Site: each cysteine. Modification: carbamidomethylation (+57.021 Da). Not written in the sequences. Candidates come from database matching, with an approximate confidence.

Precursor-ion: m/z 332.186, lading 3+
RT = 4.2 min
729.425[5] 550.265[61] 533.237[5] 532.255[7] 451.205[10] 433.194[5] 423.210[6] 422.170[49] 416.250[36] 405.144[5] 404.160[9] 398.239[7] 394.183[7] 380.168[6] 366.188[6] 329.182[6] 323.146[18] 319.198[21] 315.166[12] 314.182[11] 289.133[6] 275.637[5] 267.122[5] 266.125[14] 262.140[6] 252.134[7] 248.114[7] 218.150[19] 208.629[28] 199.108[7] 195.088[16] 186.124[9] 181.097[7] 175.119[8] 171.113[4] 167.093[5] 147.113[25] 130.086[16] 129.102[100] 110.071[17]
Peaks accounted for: 147.113: y_1 | 218.150: y_2 | 319.198: y_3 | 416.250: y_4 | 208.629: y_4++ | 729.425: y_8 | 266.125: b_3 | 323.146: b_4 | 394.183: b_5 | 451.205: b_6 | 129.102: y_1-H2O | 130.086: y_1-NH3 | 398.239: y_4-H2O | 248.114: b_3-H2O | 433.194: b_6-H2O | 366.188: a_5 | 423.210: a_6 | 314.182: GAGK internal | 110.071: Imm-H
Best hit: AGHGAGKPTAK [very strong, 99%]
PTMs: none; Intensity explained: 59%; Protein match: Prolyl endopeptidase (PREP, P48147); Location: 678-688; Neutral mass: 993.536 Da; Order not shown by the fragments: A1-H3

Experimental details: The sample derives from Homo sapiens. Experimental condition: clinical group: histologically normal; time: adult; material: testis; extract: basic reversed-phase peptide fractionation; method: basic reversed-phase fractionation, LTQ Orbitrap Elite; fraction: 09. Proteins were subjected to digestion with trypsin. Fragment ions were generated by HCD.